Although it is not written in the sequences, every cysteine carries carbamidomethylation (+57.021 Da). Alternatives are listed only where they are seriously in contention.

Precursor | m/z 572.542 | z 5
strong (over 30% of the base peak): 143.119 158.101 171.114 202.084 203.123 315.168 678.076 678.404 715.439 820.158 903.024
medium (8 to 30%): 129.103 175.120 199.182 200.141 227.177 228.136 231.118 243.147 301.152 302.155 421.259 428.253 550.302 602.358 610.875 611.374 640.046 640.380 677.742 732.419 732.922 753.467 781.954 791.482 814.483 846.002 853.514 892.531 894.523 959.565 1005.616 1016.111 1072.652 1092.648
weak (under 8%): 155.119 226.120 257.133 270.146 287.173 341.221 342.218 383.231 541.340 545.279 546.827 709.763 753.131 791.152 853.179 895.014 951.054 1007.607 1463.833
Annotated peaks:
ion	m/z
y1	175.12
y3	421.26
y4	550.30
y5	678.40
y6	791.48
y7	892.53
y8	1005.62
y9	1092.65
y9++	546.83
y10++	610.88
y12	1463.83
y12++	732.42
y13++	781.95
y14++	846.00
y15++	903.02
y16++	959.57
y16+++	640.05
y17++	1016.11
y17+++	677.74
y18++	1072.65
y18+++	715.44
y19+++	753.13
y20+++	791.15
y21+++	820.16
y22+++	853.18
b2	171.11
b3	302.16
y16-NH3++	951.05
b12-NH3++	640.38
a2	143.12
int IL-CO	199.18
int NI-CO	200.14
int SN	202.08
int VM-CO	203.12
int IL	227.18
int NI	228.14
int VM	231.12
int NK	243.15
int VSN	301.15
int SNI	315.17
int NIL	341.22
int NKV	342.22
int SNIL	428.25
y10++ isotope	611.37
y17+++ isotope	678.08
y12++ isotope	732.92
y19+++ isotope	753.47
y22+++ isotope	853.51
Peptide call: AVMVSNILLINKVNEKSLTLKEVFR, secure, 99%
Intensity explained: 87%
Bonds covered: 21 of 24
Protein match: Guanine deaminase (GDA, Q9Y2T3)
Protein's organism: Homo sapiens
Order taken from the database: A1-V2, N14-E15, V23-F24

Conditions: Sample from Homo sapiens. The protein sample was treated with trypsin for digestion. Spectra were acquired by HCD fragmentation.